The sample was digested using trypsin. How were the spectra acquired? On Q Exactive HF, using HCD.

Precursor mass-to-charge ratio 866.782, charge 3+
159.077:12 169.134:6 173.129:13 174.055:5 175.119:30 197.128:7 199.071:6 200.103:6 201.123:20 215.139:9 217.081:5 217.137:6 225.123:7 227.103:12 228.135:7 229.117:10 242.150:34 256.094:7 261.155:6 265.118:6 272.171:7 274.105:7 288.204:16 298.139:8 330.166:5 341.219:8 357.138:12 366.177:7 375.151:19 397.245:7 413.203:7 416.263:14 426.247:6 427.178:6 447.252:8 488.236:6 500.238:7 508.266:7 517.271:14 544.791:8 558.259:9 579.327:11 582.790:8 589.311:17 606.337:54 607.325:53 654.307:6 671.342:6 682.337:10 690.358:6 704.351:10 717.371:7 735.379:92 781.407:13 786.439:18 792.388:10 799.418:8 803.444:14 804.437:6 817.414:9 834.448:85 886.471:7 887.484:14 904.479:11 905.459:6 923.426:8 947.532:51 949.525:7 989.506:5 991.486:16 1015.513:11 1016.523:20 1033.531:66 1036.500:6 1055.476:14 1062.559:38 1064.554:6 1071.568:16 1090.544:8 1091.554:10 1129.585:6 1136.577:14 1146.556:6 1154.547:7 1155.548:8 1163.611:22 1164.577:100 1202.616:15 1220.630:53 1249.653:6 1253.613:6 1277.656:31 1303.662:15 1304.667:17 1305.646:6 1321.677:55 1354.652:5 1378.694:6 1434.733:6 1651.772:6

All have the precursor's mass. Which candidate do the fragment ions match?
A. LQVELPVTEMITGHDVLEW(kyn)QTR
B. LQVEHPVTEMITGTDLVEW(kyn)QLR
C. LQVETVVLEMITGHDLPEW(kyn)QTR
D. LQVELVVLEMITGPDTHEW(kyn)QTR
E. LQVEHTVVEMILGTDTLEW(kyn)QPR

(B)

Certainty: 90%
Peak labels: 175.119 -> y1+ | 288.204 -> y2+ | 416.263 -> y3+ | 606.337 -> y4+ | 735.379 -> y5+ | 834.448 -> y6+ | 947.532 -> y7+ | 1062.559 -> y8+ | 1163.611 -> y9+ | 1220.630 -> y10+ | 1321.677 -> y11+ | 242.150 -> b2+ | 341.219 -> b3+ | 607.325 -> b5+ | 803.444 -> b7+ | 1033.531 -> b9+ | 517.271 -> b9++ | 1164.577 -> b10+ | 582.790 -> b10++ | 1277.656 -> b11+ | 1378.694 -> b12+ | 717.371 -> y5-H2O+ | 817.414 -> y6-NH3+ | 1202.616 -> y10-H2O+ | 1303.662 -> y11-H2O+ | 225.123 -> b2-NH3+ | 589.311 -> b5-H2O+ | 886.471 -> b8-H2O+ | 1015.513 -> b9-H2O+ | 508.266 -> b9-H2O++ | 1146.556 -> b10-H2O+ | 579.327 -> a5+ | 1136.577 -> a10+ | 159.077 -> int TG | 169.134 -> int PV-CO | 173.129 -> int VT-CO | 197.128 -> int PV | 199.071 -> int TD-H2O | 201.123 -> int VT | 215.139 -> int IT | 217.081 -> int TD | 228.135 -> int QV | 229.117 -> int VE | 256.094 -> int GTD-H2O | 274.105 -> int GTD | 330.166 -> int VTE | 366.177 -> int VEH | 375.151 -> int TGTD | 558.259 -> int PVTEM | 671.342 -> int PVTEMI | 1304.667 -> y11-H2O+ M+1